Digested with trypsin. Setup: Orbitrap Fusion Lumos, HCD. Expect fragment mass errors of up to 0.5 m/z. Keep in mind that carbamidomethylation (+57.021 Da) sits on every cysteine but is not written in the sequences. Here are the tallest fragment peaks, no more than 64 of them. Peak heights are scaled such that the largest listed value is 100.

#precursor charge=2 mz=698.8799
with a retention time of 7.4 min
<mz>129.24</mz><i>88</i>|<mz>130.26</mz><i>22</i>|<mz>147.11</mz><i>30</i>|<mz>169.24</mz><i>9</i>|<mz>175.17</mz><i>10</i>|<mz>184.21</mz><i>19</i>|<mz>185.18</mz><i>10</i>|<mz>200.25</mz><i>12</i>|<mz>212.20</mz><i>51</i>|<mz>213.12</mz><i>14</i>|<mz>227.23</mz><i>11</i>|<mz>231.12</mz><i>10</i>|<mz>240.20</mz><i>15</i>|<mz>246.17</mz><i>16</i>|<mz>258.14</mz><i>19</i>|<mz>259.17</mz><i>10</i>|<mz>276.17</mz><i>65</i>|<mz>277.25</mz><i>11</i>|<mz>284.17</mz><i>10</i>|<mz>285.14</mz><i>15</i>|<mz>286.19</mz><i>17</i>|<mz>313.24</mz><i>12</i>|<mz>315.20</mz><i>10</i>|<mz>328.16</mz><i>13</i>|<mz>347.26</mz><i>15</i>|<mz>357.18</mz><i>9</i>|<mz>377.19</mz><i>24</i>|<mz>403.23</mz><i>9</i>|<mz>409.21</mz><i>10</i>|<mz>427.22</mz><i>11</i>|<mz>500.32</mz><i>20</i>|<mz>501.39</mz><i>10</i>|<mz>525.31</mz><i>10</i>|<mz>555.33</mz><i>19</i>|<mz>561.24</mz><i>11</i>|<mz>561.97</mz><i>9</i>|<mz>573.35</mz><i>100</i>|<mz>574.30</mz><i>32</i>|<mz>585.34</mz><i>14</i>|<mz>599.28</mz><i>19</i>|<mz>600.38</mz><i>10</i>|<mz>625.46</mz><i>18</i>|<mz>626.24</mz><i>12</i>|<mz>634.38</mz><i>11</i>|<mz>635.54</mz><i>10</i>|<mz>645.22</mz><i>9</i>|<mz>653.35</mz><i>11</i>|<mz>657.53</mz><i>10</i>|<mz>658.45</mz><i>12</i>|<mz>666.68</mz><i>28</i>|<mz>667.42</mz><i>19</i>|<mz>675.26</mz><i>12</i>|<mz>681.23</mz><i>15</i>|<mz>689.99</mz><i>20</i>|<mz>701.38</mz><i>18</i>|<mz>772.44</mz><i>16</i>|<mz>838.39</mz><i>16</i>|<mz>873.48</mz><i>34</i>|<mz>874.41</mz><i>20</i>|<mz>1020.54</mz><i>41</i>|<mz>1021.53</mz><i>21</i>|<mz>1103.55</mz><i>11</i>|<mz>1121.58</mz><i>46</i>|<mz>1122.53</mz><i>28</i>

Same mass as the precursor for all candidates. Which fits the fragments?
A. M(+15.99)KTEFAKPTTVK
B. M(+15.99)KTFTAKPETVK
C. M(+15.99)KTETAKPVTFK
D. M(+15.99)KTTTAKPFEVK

B - M(+15.99)KTFTAKPETVK.

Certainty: 99%
Ions assigned:
129.24: y1-H2O
147.11: y1
246.17: y2
258.14: b2-H2O
276.17: b2
347.26: y3
377.19: b3
555.33: y5-H2O
573.35: y5
574.30: y5 isotope
625.46: y11++ or b5
689.99: p-H2O++
701.38: y6
772.44: y7
873.48: y8
874.41: y8 isotope
1020.54: y9
1021.53: y9 isotope
1121.58: y10
1122.53: y10 isotope